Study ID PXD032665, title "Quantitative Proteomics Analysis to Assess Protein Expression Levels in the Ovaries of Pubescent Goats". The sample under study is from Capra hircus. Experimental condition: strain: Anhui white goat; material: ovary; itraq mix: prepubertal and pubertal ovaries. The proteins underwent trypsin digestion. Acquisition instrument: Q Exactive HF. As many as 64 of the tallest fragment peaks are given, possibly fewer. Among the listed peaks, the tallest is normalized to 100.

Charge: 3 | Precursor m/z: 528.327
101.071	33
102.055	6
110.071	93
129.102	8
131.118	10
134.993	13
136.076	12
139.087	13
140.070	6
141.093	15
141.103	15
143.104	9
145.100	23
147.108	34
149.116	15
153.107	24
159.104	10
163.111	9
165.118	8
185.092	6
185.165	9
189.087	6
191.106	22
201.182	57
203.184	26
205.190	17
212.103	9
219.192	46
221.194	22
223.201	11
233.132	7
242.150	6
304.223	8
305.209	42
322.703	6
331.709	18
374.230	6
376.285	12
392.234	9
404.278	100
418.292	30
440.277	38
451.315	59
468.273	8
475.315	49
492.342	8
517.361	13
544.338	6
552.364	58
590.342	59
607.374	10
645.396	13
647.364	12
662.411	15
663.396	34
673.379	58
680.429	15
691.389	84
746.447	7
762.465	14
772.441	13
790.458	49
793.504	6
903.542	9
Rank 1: [+304.2054]-VAN[+0.9840]TVIQTK[+304.2054] (confidence 99%)
Elemental formula: C56[13C]14H123N17[15N]2O21; Theoretical neutral mass: 1581.9551 Da; Backbone bonds with an ion: 8 of 8; Observed mass: 1581.959 Da; Order not fixed by the main ion series: none
Labelled peaks: imm(Q) = 101.07; internal IQ = 242.15; intact tag = 305.21; y3-H2O++ = 331.71; a1 = 376.29; b1 = 404.28; y1 = 451.32; b2 = 475.32; y2 = 552.36; b3 = 590.34; y3-H2O = 662.41; y3-NH3 = 663.40; b4-H2O = 673.38; y3 = 680.43; b4 = 691.39; a5 = 762.47; b5-H2O = 772.44; b5 = 790.46; y4 = 793.50; b6 = 903.54